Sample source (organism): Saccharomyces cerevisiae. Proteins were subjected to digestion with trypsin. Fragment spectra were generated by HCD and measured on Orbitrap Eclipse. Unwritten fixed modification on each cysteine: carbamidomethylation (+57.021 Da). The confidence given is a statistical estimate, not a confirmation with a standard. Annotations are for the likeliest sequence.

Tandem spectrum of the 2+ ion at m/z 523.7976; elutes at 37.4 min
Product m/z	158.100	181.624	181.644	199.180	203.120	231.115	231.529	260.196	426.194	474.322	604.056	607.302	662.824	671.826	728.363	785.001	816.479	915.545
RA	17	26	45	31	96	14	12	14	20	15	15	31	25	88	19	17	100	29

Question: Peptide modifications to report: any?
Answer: No.

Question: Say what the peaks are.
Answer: y2 (260.20); y4 (474.32); y7 (816.48); y8 (915.55); b2 (231.12); a2 (203.12)

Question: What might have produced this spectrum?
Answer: MVDNITILK (0.99)

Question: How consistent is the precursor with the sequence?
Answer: The calculated m/z is 523.7994, so the error is -3.4 ppm.

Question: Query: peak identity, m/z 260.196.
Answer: What appears at m/z 260.196 is y2, namely the last 2 residues (LK), charge 1+.

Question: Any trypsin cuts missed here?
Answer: No missed cleavages.

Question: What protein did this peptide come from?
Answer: Peroxisomal membrane protein PEX25 (PEX25, Q02969), residues 69 to 77.